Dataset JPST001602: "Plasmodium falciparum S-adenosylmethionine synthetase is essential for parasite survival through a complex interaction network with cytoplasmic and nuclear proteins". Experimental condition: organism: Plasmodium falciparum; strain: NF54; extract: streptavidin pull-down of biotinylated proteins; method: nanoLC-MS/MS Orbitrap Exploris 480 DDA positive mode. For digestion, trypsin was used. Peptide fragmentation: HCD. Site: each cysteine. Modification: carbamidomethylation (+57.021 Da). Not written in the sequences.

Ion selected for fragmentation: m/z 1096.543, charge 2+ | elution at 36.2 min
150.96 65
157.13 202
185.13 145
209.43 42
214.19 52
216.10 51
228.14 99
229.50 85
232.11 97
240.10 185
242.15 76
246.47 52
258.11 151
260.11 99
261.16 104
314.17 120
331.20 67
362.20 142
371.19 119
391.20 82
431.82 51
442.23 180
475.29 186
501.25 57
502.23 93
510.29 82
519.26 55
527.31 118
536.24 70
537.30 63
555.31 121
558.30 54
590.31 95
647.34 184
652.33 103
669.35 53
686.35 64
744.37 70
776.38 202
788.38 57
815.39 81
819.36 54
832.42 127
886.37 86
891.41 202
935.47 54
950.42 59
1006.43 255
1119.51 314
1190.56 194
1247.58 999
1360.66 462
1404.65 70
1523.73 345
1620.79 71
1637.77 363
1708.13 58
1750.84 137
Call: ALEQLNYLGALDDEGDLTNK
Est. probability: 0.99
Mods: none
Molecular formula: C94H150N24O36
Monoisotopic mass: 2191.0645 Da
Bonds covered: 17 of 19
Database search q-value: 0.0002
Measured neutral mass: 2191.071 Da
Assignments:
a2+	157.13
b2+	185.13
internal-TN	216.10
internal-LN	228.14
internal-EQ-H2O	240.10
internal-QL	242.15
internal-EQ	258.11
y2+	261.16
b3+	314.17
y3+	362.20
internal-LEQ	371.19
internal-LNY	391.20
b4+	442.23
y4+	475.29
b5-H2O+	537.30
b5+	555.31
y5+	590.31
y6+	647.34
b6-NH3+	652.33
b6+	669.35
y7+	776.38
b7-NH3+	815.39
b7+	832.42
y8+	891.41
y9+	1006.43
y10+	1119.51
y11+	1190.56
y12+	1247.58
y13+	1360.66
y14+	1523.73
y15+	1637.77
y16+	1750.84